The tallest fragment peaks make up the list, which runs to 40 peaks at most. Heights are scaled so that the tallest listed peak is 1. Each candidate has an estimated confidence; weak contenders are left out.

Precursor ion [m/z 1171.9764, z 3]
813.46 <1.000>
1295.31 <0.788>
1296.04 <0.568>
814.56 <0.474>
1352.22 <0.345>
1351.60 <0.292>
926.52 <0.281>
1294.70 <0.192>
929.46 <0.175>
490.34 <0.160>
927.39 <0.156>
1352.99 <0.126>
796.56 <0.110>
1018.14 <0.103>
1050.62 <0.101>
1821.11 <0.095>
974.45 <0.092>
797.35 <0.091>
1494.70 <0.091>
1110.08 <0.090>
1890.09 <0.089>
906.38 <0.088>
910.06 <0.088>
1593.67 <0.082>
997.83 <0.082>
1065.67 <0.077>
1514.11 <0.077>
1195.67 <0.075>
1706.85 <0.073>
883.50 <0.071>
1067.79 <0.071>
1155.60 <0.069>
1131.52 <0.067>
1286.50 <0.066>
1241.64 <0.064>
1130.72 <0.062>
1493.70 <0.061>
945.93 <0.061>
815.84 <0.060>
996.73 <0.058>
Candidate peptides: {"[+229.1629]-SMDDEVGDGTTGVVILAGSLLEQALPLINK[+229.1629]": "about even, 60%", "something else": "about even, 40%"}
Observed mass: 3512.907 Da
Fragment matches:
813.46	y5
1296.04	y24-H2O++
814.56	y5 13C
1351.60	b25++
926.52	y6
1294.70	b24++
490.34	y2
927.39	y6 13C
796.56	y5-NH3
974.45	b18++
1890.09	b17
906.38	b6
910.06	b16++
997.83	y7
1493.70	b13
945.93	b17++

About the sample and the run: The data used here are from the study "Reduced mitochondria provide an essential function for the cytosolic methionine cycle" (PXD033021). Biological source: Paratrimastix pyriformis. Experimental condition: material: cells; tmt channels: differential centrifugation subcellular fractions (LOPIT). Digest: trypsin. Instrument: Orbitrap Fusion; fragmentation: CID. The fragment scans are low resolution (about ±0.5 m/z).